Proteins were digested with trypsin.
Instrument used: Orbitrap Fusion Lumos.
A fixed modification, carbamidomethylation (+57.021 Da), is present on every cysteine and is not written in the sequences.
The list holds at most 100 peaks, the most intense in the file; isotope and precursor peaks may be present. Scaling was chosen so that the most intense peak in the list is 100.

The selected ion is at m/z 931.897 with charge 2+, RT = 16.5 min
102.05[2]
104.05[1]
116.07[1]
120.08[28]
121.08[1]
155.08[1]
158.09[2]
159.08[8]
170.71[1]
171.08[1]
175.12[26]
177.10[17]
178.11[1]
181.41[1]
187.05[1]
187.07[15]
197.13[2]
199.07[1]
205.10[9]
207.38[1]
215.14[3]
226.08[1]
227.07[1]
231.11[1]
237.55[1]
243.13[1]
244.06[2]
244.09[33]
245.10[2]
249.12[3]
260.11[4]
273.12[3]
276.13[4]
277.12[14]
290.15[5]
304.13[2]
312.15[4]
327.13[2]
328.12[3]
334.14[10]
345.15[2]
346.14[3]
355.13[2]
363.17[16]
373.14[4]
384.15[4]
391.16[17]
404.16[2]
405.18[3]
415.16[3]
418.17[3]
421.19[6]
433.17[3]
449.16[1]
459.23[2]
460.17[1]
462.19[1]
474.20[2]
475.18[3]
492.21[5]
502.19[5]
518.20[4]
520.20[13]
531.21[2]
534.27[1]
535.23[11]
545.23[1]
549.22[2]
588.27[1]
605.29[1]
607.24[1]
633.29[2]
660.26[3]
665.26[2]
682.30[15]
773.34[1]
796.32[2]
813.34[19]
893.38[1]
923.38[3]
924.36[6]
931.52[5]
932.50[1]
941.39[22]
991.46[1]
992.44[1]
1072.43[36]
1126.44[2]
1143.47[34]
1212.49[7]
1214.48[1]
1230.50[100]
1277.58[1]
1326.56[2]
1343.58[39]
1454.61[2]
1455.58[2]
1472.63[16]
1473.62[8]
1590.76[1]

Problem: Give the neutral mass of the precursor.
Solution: 1861.779 Da, the result of (m/z minus 1.00728) times 2.

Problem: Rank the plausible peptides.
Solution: DAGFEISAMQMFNMDR (0.99)

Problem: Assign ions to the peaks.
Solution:
y1	175.12
y2	290.15
y3	421.19
y4	535.23
y5	682.30
y6	813.34
y7	941.39
y8	1072.43
y9	1143.47
y10	1230.50
y11	1343.58
y12	1472.63
b2	187.07
b3	244.09
b4	391.16
b5	520.20
b6	633.29
y1-NH3	158.09
y2-NH3	273.12
y3-NH3	404.16
y4-NH3	518.20
y5-NH3	665.26
y6-NH3	796.32
y7-NH3	924.36
y9-NH3	1126.44
y10-H2O	1212.49
y10-NH3^2+	607.24
y11-NH3	1326.56
y12-H2O	1454.61
b3-H2O	226.08
b5-H2O	502.19
b8-H2O	773.34
a2	159.08
a4	363.17
a5	492.21
a6	605.29
prec-NH3^2+	923.38
internal GF-CO	177.10
internal GF	205.10
internal EI-CO	215.14
internal EI	243.13
internal FE-CO	249.12
internal MQ	260.11
internal AGF	276.13
internal FE	277.12
internal GFE	334.14
internal AGFE	405.18
internal SAMQ	418.17
imm(E)	102.05
imm(M)	104.05
imm(F)	120.08
imm(F) 13C	121.08
internal GF-CO 13C	178.11
b3 13C	245.10
y12 13C	1473.62